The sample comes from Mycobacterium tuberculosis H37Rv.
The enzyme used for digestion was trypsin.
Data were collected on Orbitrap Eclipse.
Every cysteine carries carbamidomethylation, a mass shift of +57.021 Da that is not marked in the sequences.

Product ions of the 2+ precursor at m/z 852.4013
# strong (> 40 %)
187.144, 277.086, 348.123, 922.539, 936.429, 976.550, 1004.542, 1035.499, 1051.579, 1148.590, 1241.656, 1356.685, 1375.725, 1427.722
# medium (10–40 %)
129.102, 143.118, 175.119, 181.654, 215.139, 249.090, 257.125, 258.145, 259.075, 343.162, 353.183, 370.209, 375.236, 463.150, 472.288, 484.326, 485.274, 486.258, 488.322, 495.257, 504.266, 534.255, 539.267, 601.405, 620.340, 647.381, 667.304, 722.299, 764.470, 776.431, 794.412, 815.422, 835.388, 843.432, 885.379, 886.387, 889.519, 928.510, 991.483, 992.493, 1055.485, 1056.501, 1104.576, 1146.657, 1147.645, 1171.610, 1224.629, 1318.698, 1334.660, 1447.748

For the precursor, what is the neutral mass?
1702.788 Da, i.e. (m/z − 1.00728) × 2.

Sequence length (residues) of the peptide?
It has 14 residues.

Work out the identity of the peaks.
y(1) (175.119), a(2) (249.090), b(2)-H2O (259.075), b(2) (277.086), b(3) (348.123), y(3) (375.236), b(4) (463.150), y(4) (488.322), y(5) (601.405), y(6) (764.470), y(8) (922.539), y(9) (1051.579), y(10)-NH3 (1224.629), y(10) (1241.656), y(11) (1356.685), y(12) (1427.722)

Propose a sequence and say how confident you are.
1) M[Oxidation]EADW[Trp->Kynurenin]EASYLLSLR (prob. 90%)

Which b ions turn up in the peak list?
b2, b3 and b4.